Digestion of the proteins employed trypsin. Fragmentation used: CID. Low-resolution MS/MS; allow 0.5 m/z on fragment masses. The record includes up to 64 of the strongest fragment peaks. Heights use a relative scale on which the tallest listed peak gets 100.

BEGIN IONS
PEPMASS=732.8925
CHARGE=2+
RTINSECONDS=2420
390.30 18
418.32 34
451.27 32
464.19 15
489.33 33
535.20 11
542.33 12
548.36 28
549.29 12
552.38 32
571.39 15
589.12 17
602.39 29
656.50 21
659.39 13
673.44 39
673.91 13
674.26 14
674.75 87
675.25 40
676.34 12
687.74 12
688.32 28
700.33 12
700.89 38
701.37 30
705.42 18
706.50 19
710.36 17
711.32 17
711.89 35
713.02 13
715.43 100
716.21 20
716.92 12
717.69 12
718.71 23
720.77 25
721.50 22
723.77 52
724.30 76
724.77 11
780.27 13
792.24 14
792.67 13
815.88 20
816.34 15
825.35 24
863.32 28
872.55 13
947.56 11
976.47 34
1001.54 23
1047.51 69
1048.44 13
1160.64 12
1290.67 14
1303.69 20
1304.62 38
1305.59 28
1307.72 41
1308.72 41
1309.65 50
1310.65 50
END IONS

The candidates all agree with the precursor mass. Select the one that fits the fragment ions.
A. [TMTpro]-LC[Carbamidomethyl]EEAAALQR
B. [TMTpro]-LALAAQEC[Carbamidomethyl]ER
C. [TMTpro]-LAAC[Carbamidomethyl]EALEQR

B, that is, [TMTpro]-LALAAQEC[Carbamidomethyl]ER. Number of matched b and y ions: 3 for A, 13 for B and 6 for C.

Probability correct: 0.99
Annotated peaks: a1+ = 390.30, b1+ = 418.32, y3+ = 464.19, b2+ = 489.33, b3+ = 602.39, b4+ = 673.44, parent-H2O++ = 723.77, y6+ = 792.24, y7+ = 863.32, b6+ = 872.55, y8+ = 976.47, b7+ = 1001.54, y9+ = 1047.51, y9+ isotope = 1048.44, b9+ = 1290.67